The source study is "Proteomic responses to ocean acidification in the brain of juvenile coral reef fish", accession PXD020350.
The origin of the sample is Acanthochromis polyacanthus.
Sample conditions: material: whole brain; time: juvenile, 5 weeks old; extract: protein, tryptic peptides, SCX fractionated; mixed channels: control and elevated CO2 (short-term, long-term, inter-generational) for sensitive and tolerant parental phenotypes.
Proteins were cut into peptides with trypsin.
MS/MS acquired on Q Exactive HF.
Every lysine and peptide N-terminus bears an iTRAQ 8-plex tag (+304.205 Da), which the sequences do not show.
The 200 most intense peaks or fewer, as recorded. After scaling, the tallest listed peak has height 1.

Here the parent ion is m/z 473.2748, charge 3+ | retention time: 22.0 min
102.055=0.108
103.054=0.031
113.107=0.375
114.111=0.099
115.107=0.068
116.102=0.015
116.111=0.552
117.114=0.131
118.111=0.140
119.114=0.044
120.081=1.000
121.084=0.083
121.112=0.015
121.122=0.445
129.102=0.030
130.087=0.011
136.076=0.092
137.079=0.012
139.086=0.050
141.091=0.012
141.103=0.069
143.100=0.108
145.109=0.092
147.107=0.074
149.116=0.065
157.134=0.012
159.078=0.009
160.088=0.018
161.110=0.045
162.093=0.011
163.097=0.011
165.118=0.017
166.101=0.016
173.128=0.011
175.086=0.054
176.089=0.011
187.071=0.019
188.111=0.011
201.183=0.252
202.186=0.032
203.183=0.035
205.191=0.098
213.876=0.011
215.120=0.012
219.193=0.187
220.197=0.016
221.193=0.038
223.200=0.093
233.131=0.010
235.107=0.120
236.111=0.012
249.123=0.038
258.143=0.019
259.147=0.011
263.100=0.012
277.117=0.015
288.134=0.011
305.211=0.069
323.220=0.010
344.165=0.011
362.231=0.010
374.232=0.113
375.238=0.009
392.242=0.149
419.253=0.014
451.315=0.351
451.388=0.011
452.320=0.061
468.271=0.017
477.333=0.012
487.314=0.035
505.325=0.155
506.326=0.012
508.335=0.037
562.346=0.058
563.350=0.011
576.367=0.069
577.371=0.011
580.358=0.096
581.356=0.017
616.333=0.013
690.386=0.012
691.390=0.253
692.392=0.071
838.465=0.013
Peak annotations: 116.111 reporter ion, 121.122 reporter ion, 113.107 reporter ion, 451.315 y1, 691.390 b4, 505.325 b2, 392.242 b1, 118.111 reporter ion, 117.114 reporter ion, 102.055 Imm-E, 114.111 reporter ion, 580.358 y2, 692.392 b4 isotope, 305.211 cleaved tag, 576.367 b3, 115.107 reporter ion, 452.320 y1 isotope, 562.346 y2-H2O, 119.114 reporter ion, 487.314 b2-H2O, 121.112 reporter ion, 116.102 reporter ion, 838.465 b5, 506.326 b2 isotope, 477.333 a2, 563.350 y2-H2O isotope, 577.371 b3 isotope
Top candidate: SLADFEK
ID confidence: 0.99
Error: -3.4 ppm; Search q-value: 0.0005